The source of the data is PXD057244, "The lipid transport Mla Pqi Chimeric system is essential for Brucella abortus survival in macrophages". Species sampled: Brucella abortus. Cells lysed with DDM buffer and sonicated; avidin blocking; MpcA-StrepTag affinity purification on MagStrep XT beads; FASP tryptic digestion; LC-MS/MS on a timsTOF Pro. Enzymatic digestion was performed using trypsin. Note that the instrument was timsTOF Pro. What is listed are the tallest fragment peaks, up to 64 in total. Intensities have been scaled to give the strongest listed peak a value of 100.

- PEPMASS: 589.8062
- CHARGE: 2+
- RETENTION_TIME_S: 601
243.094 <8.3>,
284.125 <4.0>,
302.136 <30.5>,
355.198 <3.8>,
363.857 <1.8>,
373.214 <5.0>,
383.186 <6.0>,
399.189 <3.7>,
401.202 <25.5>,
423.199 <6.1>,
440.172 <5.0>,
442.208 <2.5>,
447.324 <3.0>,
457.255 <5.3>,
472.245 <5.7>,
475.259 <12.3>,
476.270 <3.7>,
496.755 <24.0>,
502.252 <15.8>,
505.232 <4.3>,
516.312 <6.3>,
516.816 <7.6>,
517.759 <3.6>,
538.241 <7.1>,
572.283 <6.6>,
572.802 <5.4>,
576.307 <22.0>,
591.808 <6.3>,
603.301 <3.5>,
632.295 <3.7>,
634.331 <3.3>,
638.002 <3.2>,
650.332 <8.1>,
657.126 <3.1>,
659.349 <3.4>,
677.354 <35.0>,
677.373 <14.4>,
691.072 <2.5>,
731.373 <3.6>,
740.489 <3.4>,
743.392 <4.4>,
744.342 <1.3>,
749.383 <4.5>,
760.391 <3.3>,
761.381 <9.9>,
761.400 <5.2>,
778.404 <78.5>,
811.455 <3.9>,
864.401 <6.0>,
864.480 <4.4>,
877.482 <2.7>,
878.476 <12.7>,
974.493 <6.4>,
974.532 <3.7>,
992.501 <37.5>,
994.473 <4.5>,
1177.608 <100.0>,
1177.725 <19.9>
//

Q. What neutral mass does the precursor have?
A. 1177.598 Da, i.e. (m/z − 1.00728) × 2.

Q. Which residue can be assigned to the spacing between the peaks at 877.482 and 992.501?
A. The gap comes to 115.019. The residue that fits is aspartate (D), residue mass 115.027.

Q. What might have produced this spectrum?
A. SVDVTTTGDRK [very high]

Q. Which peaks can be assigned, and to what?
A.
y4 475.259
y5 +T 576.307
y6 +T 677.354
y7 +T 778.404
y8 +V 877.482
y9 +D 992.501
y9²⁺ 496.755
b3 +SVD 302.136
b4 +V 401.202
b5 +T 502.252
b6 +T 603.301
b8 +TG 761.381
y4-H2O 457.255
y6-H2O 659.349
y7-H2O 760.391
y9-H2O 974.493
b3-H2O 284.125
b4-H2O 383.186